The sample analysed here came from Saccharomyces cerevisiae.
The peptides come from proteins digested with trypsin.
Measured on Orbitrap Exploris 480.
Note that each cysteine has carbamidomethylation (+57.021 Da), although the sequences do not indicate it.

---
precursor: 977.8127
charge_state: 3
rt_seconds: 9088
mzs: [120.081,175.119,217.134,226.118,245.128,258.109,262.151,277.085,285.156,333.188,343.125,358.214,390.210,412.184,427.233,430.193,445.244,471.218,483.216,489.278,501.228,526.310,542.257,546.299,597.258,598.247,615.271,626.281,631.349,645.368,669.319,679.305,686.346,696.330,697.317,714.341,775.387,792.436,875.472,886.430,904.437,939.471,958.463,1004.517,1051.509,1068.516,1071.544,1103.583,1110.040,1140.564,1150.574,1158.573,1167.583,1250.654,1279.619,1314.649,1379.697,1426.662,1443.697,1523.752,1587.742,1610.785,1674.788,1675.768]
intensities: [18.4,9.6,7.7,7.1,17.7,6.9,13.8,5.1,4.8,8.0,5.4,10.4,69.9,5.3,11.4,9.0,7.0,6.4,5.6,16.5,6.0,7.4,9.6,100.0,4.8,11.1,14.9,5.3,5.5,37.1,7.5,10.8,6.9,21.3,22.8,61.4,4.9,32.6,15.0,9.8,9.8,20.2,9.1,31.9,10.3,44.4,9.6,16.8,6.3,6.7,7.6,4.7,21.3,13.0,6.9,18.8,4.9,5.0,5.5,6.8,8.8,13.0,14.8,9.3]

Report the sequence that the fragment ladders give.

Precursor neutral mass is 2930.416 Da (m/z 977.8127, charge state 3+).

y ladder as read from the C-terminus, with water plus a proton (19.018) as the base:
y1 175.119: +156.101 = R
y2 262.151: +87.032 = S
y3 333.188: +71.037 = A
y4 390.210: +57.022 = G
y5 489.278: +99.068 = V
y6 546.299: +57.021 = G
y7 645.368: +99.069 = V
y8 792.436: +147.068 = F
y9 939.471: +147.035 = M(+15.99)
y10 1068.516: +129.045 = E
y11 1167.583: +99.067 = V
y12 1314.649: +147.066 = F
y13 1443.697: +129.048 = E
y15 1587.742: +144.045 = a gap consistent with G + S
y16 1674.788: +87.046 = S
Step from the last y ion to MH+: 1256.64 = a gap, left open

Stepping through the b ions from the N-terminus, beginning from a proton (1.007):
b(n) 430.193: +429.186 = a gap, left open
b(n) 501.228: +71.035 = A
b(n) 615.271: +114.043 = N
b(n) 714.341: +99.070 = V
b(n) 958.463: +244.122 = a gap consistent with F + P, or L/I + M
b(n) 1071.544: +113.081 = L/I
b(n) 1158.573: +87.029 = S

Given the precursor mass, the b ion at 1158.573 and the y ion at 1674.788 break bonds that are 99.07 apart: V

What the steps support is [429.186 Da]ANV[244.122 Da]LSVS[144.045 Da]EFVEM[Oxidation]FVGVGASR; they leave the rest open. L is written for L/I.

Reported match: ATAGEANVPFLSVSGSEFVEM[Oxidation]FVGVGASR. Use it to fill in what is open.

429.186: ATAGE, 429.186 by calculation
244.122: PF, 244.121 by calculation
144.045: GS, 144.053 by calculation
Peptide mass: 2930.412 Da (calculated).

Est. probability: 99%
Fragment annotation: 546.299 = y(6), 390.210 = y(4), 714.341 = b(8), 1068.516 = y(10), 645.368 = y(7), 792.436 = y(8), 1004.517 = y(10)-CH4SO, 697.317 = b(8)-NH3, 696.330 = b(8)-H2O, 1167.583 = y(11), 939.471 = y(9), 1314.649 = y(12), 120.081 = F immonium, 245.128 = y(2)-NH3, 1103.583 = y(11)-CH4SO, 489.278 = y(5), 875.472 = y(9)-CH4SO, 615.271 = b(7), 1674.788 = y(16), 262.151 = y(2), 1610.785 = y(16)-CH4SO, 1250.654 = y(12)-CH4SO, 598.247 = b(7)-NH3, 358.214 = internal PFL, 175.119 = y(1), 1071.544 = b(11), 958.463 = b(10), 430.193 = b(5), 1587.742 = y(15), 333.188 = y(3), 226.118 = b(3)-H2O, 445.244 = internal PFLS, 258.109 = internal AGE, 686.346 = a(8), 1523.752 = y(15)-CH4SO, 1140.564 = b(12)-H2O, 501.228 = b(6), 483.216 = b(6)-H2O, 631.349 = internal PFLSVS, 1443.697 = y(13), 412.184 = b(5)-H2O, 277.085 = internal EM[Oxidation], 1426.662 = y(13)-NH3, 1379.697 = y(13)-CH4SO, 285.156 = internal ANV, 597.258 = b(7)-H2O, 1158.573 = b(12)